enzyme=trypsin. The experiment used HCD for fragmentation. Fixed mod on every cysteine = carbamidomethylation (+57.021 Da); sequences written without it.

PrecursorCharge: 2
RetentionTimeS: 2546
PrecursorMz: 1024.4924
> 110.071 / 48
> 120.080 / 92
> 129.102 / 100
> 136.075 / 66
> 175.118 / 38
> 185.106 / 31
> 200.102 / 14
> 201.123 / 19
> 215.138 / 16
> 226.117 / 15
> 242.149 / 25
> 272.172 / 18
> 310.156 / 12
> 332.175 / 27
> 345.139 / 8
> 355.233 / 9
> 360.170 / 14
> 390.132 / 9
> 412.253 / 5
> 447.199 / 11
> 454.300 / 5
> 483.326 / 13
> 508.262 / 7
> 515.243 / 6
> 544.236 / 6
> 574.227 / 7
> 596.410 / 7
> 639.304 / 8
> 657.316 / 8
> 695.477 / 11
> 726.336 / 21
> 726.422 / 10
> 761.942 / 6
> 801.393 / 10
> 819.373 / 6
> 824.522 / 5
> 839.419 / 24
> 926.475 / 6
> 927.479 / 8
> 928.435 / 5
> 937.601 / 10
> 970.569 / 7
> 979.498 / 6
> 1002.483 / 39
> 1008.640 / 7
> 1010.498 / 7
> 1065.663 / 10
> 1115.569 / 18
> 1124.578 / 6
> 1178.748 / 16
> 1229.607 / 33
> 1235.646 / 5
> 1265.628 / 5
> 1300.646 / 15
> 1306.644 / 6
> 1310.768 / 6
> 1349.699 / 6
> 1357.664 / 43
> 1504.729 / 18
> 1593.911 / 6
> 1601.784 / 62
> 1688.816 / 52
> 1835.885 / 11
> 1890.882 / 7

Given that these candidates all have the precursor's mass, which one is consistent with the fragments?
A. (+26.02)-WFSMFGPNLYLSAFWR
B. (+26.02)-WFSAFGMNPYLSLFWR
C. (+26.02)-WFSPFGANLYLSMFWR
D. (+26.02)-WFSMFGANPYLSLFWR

(+26.02)-WFSPFGANLYLSMFWR (C).

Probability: 0.85
Fragment assignments: 120.080 is immonium F, 136.075 is immonium Y, 175.118 is y1, 185.106 is a1, 201.123 is internal LS, 332.175 is a2, 360.170 is b2, 447.199 is b3, 508.262 is y3, 639.304 is y4, 726.336 is y5, 801.393 is y13 2+, 819.373 is b7, 839.419 is y6, 1002.483 is y7, 1115.569 is y8, 1229.607 is y9, 1300.646 is y10, 1357.664 is y11, 1504.729 is y12, 1601.784 is y13, 1688.816 is y14, 1835.885 is y15